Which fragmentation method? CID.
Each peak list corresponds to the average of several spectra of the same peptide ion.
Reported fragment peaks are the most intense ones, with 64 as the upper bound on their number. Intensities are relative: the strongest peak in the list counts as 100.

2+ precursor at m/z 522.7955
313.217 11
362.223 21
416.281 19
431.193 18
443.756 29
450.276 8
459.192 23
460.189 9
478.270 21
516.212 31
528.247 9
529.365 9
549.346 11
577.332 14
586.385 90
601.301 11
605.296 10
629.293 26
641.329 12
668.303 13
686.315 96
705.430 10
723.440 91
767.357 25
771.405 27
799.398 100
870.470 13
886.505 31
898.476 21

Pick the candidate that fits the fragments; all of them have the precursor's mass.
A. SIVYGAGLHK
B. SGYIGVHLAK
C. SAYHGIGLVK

Answer: C

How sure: 99%
Identified fragments: 362.223 y7(2+); 416.281 y4; 431.193 a4; 443.756 y8(2+); 459.192 b4; 460.189 b4+i; 516.212 b5; 529.365 y5; 586.385 y6; 601.301 a6; 629.293 b6; 668.303 b7-H2O; 686.315 b7; 723.440 y7; 771.405 a8; 799.398 b8; 870.470 a9; 886.505 y8; 898.476 b9